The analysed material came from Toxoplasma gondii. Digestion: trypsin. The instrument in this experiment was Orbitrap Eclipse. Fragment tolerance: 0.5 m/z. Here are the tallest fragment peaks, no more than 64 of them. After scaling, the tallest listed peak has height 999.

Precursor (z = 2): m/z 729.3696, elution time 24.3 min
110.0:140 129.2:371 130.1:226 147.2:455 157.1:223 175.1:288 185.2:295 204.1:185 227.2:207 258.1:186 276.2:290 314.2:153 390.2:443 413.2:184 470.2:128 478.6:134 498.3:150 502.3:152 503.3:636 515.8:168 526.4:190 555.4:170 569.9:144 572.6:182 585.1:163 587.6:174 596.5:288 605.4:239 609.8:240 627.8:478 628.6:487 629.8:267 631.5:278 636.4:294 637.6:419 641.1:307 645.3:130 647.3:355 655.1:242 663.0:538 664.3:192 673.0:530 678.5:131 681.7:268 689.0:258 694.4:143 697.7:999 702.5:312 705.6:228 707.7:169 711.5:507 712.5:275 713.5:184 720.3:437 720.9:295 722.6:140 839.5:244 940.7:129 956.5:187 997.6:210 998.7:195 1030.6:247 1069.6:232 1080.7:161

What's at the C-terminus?
Lysine, i.e. K.

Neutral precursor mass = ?
Computed: 1456.725 Da. Method: (m/z − 1.00728) × 2.

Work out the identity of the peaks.
y1: 147.2
y2: 276.2
y4: 502.3
y5: 631.5
y6: 702.5
y7: 839.5
y9: 997.6
y11++: 637.6
y12++: 673.0
b2: 185.2
b3: 314.2
b9: 956.5
b10: 1069.6
y1-H2O: 129.2
a2: 157.1
precursor-H2O++: 720.3
Imm-H: 110.0

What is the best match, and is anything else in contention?
IAEM(+15.99)GTHAELLEK
Assignment confidence: 99%

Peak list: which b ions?
b2, b3, b9 and b10.

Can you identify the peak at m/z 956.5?
The peak at m/z 956.5 is the ion b9, which here means the first 9 residues (IAEMGTHAE), charge 1+.

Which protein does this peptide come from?
ABC transporter ATM1 (TGME49_269000, S8EXU2), residues 1089 to 1101.